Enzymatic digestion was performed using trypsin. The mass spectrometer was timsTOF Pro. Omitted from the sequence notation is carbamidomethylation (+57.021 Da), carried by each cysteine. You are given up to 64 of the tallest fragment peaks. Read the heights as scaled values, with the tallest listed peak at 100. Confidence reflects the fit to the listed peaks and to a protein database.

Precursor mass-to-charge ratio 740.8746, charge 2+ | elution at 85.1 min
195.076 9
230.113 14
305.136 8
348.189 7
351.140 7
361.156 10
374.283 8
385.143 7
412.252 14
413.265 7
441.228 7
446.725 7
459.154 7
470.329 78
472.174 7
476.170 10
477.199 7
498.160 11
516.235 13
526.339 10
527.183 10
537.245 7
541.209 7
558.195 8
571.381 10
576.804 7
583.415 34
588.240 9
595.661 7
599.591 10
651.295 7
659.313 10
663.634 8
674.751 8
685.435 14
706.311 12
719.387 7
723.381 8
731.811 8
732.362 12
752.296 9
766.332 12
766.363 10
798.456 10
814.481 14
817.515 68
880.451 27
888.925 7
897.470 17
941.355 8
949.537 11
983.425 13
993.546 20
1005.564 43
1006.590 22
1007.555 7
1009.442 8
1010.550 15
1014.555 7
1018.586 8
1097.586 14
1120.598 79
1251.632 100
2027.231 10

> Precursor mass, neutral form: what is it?
Multiplying (m/z − 1.00728) by 2 gives a neutral mass of 1479.735 Da.

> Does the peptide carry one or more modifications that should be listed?
No, none to report.

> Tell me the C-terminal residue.
K, that is, lysine.

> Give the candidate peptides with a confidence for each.
1. TQMDGMSFLPILK (very strong, 99%)

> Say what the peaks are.
y11 (1251.632), y10 (1120.598), y4 (470.329), y7 (817.515), y9 (1005.564), y5 (583.415), b2 (230.113), parent-NH3 2+ (732.362), b4 (476.170), b3 (361.156), b4-NH3 (459.154), internal SFL (348.189)

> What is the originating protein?
N-acetylglucosamine-6-sulfatase (GNS, Q1LZH9), residues 397 to 409.